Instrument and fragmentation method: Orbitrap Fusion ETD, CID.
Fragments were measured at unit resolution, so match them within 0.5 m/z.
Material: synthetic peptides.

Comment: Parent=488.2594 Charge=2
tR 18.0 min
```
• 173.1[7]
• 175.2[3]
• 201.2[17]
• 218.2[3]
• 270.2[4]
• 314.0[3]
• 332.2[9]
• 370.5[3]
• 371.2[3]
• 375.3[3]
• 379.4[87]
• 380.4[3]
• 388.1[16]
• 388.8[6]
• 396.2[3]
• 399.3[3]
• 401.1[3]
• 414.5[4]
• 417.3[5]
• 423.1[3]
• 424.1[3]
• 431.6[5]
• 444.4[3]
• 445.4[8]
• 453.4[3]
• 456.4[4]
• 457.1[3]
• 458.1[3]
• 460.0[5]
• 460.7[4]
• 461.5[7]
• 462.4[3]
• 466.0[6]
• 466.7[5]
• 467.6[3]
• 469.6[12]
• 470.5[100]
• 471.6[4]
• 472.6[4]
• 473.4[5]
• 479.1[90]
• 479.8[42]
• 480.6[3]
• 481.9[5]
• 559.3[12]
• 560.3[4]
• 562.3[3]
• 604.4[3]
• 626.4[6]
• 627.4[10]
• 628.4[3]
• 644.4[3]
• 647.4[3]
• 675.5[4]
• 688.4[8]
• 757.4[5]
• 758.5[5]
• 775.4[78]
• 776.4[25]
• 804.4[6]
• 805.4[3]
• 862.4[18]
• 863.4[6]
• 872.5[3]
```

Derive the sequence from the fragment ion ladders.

A neutral mass of 974.504 Da follows from the precursor at m/z 488.2594 with charge 2+.

We read the y series from the C-terminus, starting from water plus a proton (19.018):
y2 218.2: +199.2 = possibly A + K/Q (order not shown)
y3 332.2: +114.0 = N
y4 445.4: +113.2 = L/I
y5 559.3: +113.9 = N
y6 688.4: +129.1 = E
y7 775.4: +87.0 = S
y8 862.4: +87.0 = S
Step from the last y ion to MH+: 113.1 = L/I

The b-ion series, read from the N-terminus, with a start of 1.007 (one proton):
b2 201.2: +200.2 = possibly A + E, or L/I + S, or T + V (order not shown)
b4 417.3: +216.1 = possibly D + T, or E + S (order not shown)
b6 644.4: +227.1 = possibly A + R, or K/Q + V, or L/I + N (order not shown)
Gap from the last b ion to MH+ - H2O: 313.1 = a gap (residues unknown)

That gives LSSENLN{199.2}; these steps do not settle the rest. L = Leu or Ile.

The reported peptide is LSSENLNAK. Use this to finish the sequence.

AK accounts for the 199.2 gap (calc. 199.132).
Peptide mass: 974.503 Da (calculated).

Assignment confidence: 0.99
Fragment ions:
173.1,a2
201.2,b2
218.2,y2
270.2,b3-18
332.2,y3
379.4,y7-18(2+)
388.1,y7(2+)
399.3,b4-18
417.3,b4
445.4,y4
479.1,precursor-18(2+)
559.3,y5
560.3,y5 isotope
626.4,b6-18
627.4,b6-17
628.4,b6-17 isotope
644.4,b6
688.4,y6
757.4,y7-18
775.4,y7
776.4,y7 isotope
862.4,y8
863.4,y8 isotope